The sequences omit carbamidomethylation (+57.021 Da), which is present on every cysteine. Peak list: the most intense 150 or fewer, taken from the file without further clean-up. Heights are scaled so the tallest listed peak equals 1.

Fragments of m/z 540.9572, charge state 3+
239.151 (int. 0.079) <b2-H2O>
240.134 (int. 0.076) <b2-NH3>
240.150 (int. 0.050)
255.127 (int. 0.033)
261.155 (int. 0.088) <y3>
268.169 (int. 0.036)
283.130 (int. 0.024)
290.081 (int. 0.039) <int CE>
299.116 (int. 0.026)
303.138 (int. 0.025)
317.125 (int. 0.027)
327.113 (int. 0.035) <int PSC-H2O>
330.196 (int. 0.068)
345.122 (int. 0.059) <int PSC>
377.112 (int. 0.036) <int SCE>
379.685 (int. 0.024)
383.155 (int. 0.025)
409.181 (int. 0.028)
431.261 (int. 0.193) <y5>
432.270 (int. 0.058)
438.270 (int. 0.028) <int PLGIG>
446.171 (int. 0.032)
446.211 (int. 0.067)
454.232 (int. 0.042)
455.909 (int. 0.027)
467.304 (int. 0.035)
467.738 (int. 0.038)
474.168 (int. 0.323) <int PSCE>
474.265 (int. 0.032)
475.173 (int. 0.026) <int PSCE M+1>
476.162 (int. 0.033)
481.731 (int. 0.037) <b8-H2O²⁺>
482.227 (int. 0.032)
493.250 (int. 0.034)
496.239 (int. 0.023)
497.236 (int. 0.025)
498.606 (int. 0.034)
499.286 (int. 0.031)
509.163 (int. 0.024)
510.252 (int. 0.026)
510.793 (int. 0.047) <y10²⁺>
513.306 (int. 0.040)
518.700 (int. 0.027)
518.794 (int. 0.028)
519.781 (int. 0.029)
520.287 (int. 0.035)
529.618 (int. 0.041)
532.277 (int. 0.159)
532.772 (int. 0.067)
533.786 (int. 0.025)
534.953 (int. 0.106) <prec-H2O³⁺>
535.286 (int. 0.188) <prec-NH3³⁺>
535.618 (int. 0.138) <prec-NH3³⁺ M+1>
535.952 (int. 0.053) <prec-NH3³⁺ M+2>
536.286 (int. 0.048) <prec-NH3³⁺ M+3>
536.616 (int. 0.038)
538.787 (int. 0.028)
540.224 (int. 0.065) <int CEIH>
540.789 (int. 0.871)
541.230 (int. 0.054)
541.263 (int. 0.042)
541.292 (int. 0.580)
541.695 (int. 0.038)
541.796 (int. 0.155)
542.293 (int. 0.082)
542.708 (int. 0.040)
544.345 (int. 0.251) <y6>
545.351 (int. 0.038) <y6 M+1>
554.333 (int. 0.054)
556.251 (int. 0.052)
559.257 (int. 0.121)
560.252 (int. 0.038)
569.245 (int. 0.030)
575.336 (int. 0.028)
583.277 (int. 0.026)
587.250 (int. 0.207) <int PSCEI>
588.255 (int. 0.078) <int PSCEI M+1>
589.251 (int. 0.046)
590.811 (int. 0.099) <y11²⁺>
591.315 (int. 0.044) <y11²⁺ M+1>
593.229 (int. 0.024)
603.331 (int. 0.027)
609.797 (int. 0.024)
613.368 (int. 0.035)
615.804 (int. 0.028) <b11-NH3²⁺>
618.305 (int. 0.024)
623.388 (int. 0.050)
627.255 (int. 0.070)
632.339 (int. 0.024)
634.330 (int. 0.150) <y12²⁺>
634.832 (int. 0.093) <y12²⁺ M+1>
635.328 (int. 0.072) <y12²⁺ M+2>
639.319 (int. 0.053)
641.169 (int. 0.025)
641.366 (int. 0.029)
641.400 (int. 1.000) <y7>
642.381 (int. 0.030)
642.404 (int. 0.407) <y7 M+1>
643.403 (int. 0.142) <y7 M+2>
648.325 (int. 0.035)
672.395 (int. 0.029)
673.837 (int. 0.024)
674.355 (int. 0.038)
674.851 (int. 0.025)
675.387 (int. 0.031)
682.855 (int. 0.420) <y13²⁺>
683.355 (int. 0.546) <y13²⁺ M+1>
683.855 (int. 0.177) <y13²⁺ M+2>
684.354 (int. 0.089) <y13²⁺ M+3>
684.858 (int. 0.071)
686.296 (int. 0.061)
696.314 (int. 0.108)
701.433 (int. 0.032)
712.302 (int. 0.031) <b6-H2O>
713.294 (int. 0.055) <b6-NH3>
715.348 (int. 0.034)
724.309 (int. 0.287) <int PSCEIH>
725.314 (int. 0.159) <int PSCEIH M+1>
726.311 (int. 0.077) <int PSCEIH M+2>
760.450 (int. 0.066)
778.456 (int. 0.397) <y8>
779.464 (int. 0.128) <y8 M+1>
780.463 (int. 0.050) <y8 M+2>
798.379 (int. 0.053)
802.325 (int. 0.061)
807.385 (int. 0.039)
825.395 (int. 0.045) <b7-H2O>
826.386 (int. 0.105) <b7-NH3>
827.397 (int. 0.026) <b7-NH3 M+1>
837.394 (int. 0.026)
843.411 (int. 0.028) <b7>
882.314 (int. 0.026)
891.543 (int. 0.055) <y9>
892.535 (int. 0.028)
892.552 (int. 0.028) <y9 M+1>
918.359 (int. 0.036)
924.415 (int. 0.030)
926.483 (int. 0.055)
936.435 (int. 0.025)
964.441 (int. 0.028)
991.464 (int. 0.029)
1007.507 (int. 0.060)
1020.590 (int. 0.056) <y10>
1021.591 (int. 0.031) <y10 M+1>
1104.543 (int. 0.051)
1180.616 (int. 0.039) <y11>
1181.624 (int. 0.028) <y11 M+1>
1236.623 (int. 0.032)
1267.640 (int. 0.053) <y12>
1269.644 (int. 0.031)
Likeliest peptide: QKPSCEIHPLGIGGK
Match confidence: 0.99
Mods: only the fixed ones
Formula: C70H117N21O21S
Calculated monoisotopic mass: 1619.8454 Da
Error: +2.7 ppm
Bonds covered: 10 of 14
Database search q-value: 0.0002
Observed mass: 1619.850 Da

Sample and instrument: The material is from Adineta vaga. Sample conditions: material: whole animal soluble protein extract. The sample was digested using trypsin. Acquisition was done on timsTOF Pro.